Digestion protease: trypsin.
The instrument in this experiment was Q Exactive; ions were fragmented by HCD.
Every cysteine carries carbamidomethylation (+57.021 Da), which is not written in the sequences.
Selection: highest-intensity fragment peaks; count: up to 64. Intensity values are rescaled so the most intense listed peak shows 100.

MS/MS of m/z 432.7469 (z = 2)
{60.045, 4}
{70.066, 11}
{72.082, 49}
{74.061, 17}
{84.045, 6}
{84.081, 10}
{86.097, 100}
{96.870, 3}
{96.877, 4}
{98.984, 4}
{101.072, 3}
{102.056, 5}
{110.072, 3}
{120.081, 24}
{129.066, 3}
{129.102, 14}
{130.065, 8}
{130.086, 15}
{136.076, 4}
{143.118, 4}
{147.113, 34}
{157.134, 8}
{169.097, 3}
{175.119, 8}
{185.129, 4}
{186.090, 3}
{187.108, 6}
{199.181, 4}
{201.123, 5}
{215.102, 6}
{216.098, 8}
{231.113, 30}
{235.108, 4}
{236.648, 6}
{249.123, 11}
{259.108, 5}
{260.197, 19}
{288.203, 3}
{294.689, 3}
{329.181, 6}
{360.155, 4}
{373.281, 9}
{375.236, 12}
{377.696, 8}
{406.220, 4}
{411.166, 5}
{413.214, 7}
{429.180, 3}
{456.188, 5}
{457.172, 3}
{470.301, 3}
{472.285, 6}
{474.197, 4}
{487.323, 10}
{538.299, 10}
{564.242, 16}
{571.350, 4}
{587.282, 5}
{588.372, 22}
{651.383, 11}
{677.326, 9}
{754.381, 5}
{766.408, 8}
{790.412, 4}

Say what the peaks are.
147.113 [y1]; 260.197 [y2]; 373.281 [y3]; 487.323 [y4]; 588.372 [y5]; 294.689 [y5²⁺]; 129.102 [y1-H2O]; 130.086 [y1-NH3]; 470.301 [y4-NH3]; 571.350 [y5-NH3]; 259.108 [b2-H2O]; 360.155 [b3-H2O]; 474.197 [b4-H2O]; 587.282 [b5-H2O]; 102.056 [a1]; 249.123 [a2]; 216.098 [internal TN]; 329.181 [internal TNL]; 74.061 [imm T]; 84.045 [imm E-H2O]; 84.081 [imm K-NH3]; 86.097 [imm L/I]; 120.081 [imm F]

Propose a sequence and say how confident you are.
EFTNLLK, almost certain, 99%
Another precursor seems to contribute: ERYDILLAGGQDHLK, 4+, precursor 432.73. Ions: 564.242 [b4]; 677.326 [b5]; 754.381 [y7]; 790.412 [b6]